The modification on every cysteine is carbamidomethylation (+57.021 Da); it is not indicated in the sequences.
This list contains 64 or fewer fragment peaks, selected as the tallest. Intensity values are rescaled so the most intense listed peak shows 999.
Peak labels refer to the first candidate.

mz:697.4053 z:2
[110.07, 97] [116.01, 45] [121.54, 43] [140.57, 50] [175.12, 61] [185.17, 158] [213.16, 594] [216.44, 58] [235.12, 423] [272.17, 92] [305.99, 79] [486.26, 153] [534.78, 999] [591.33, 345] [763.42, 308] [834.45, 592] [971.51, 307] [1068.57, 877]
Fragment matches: 175.12 [y(1)+] | 272.17 [y(2)+] | 763.42 [y(6)+] | 834.45 [y(7)+] | 971.51 [y(8)+] | 486.26 [y(8)++] | 1068.57 [y(9)+] | 534.78 [y(9)++] | 591.33 [y(10)++] | 213.16 [b(2)+] | 185.17 [a(2)+] | 235.12 [int. PH] | 110.07 [immonium H]
Candidate: VLLPHAQTYVPR [confident, 99%]
Modifications: none
Formula: C65H104N18O16
Calculated mass: 1392.7878 Da
Observed mass: 1392.796 Da
Residues the ladder does not order: V1-L2, Q7-V10

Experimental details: The specimen is from Homo sapiens. Frag. method: HCD.